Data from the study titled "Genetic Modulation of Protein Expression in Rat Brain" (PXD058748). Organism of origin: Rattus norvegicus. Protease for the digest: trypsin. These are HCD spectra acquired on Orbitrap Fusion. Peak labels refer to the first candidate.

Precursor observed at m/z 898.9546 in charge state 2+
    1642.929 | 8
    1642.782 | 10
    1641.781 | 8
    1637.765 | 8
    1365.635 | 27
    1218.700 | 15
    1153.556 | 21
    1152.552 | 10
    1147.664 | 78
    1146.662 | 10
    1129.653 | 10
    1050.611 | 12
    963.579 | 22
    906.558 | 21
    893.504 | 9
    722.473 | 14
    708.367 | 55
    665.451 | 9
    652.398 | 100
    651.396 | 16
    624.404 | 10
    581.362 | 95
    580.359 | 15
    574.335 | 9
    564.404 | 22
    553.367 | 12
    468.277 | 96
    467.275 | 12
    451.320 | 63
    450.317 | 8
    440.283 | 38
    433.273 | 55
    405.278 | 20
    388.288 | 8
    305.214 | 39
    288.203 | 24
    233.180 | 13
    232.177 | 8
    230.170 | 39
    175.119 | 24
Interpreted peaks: {"175.12": "y1+", "288.20": "y2+", "708.37": "y6+", "1152.55": "y10+", "433.27": "b1+", "405.28": "a1+", "305.21": "intact tag"}
Proposed peptide: [TMTpro]-QPDTEVDGFSELR
Reliability: probable
Mods: a TMTpro tag on the N-terminus
Molecular formula: C71[13C]7H122N18[15N]2O28
Precursor mass error: +1.9 ppm
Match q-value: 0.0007
Organism: Rattus norvegicus
Precursor neutral mass: 1795.895 Da
Residues the ladder does not order: P2-D3, T4-D7, G8-E11